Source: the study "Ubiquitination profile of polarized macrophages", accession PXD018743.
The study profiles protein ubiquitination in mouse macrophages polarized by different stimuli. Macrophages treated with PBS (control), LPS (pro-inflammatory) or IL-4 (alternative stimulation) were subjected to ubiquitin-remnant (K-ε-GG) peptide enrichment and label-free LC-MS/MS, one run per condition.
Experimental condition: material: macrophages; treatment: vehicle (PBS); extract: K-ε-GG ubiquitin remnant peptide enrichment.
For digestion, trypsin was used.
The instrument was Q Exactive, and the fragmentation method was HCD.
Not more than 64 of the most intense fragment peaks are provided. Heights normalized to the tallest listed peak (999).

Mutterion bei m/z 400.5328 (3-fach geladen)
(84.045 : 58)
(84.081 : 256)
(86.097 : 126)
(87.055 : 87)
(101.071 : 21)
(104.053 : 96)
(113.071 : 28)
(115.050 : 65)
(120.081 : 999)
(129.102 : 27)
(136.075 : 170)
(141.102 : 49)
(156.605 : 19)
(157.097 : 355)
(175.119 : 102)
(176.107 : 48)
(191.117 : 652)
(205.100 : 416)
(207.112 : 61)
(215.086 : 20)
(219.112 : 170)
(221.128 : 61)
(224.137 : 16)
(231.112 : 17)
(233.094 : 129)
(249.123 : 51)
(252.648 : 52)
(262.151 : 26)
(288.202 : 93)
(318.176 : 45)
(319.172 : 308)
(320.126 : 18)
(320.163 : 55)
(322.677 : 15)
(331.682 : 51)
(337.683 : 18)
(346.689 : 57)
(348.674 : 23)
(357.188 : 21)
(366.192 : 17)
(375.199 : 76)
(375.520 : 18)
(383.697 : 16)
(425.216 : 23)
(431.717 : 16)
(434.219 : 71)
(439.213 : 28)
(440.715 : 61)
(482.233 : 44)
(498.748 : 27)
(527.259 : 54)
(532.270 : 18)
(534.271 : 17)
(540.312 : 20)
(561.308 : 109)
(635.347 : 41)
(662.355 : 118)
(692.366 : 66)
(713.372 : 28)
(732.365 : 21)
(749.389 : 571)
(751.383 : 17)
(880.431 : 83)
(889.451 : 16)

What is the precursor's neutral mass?
1198.577 Da, found by subtracting 1.00728 from the m/z and multiplying the difference by 3.

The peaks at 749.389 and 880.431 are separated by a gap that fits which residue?
They sit 131.042 apart, and that matches methionine (M) (residue mass 131.040).

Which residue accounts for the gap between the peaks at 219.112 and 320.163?
The interval measures 101.051 and matches threonine (T), residue mass 101.048.

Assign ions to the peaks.
104.05,imm(M)
120.08,imm(F)
175.12,y1
191.12,a2
205.10,int TM-CO
215.09,int TM-H2O
219.11,b2
221.13,int FT-CO
231.11,int FT-H2O
233.09,int TM
249.12,int FT
262.15,y2
319.17,y3
320.13,int TMS
320.16,b3
322.68,y5-H2O++
331.68,y5++
366.19,y6-H2O++
375.20,y6++
431.72,y7-H2O++
440.72,y7++
482.23,y8-H2O++
561.31,y4
662.36,y5
732.37,y6-NH3
749.39,y6
880.43,y7

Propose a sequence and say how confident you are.
AFTMSTK[+114.0429]GSR [0.99]

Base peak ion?
The ion imm(F) accounts for m/z 120.081: the immonium ion of phenylalanine.